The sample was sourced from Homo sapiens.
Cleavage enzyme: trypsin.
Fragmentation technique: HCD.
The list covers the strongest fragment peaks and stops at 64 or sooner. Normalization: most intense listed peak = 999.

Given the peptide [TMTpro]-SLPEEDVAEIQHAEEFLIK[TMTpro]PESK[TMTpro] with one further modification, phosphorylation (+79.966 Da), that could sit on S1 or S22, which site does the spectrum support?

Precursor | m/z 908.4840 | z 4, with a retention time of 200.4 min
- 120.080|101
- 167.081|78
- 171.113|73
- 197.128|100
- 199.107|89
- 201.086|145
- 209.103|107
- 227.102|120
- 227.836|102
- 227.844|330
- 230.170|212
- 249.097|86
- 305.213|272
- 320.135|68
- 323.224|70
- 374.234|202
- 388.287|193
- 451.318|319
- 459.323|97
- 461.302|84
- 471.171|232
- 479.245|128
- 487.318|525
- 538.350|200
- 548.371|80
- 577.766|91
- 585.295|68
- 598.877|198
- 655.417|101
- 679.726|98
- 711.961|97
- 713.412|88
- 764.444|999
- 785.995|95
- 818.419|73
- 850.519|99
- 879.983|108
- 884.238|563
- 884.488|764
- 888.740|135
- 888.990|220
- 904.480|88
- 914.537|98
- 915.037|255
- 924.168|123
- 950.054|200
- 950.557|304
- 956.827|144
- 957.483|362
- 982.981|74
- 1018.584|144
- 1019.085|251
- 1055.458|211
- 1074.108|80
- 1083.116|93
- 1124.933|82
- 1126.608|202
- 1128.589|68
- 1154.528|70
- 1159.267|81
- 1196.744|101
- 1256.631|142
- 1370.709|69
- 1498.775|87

The site of modification is S1; the peptide is [TMTpro]-S[Phospho]LPEEDVAEIQHAEEFLIK[TMTpro]PESK[TMTpro]. It is S1, and not S22, that fits y2 at 538.350, y4 at 764.444 and b6 at 1055.458.

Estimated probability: 0.99
Interpreted peaks:
| m/z | ion |
|---|---|
| 120.080 | imm. F |
| 305.213 | cleaved tag |
| 451.318 | y1 |
| 471.171 | internal PEED |
| 487.318 | b2-H3PO4 |
| 538.350 | y2 |
| 585.295 | b2 |
| 598.877 | y5++ |
| 655.417 | y6++ |
| 711.961 | y7++ |
| 713.412 | b4-H3PO4 |
| 764.444 | y4 |
| 914.537 | y10++ |
| 950.054 | y11++ |
| 950.557 | y11++ iso1 |
| 957.483 | b6-H3PO4 |
| 1018.584 | y12++ |
| 1019.085 | y12++ iso1 |
| 1055.458 | b6 |
| 1074.108 | y13-NH3++ |
| 1154.528 | b7 |
| 1196.744 | y5 |
| 1256.631 | b9-H3PO4 |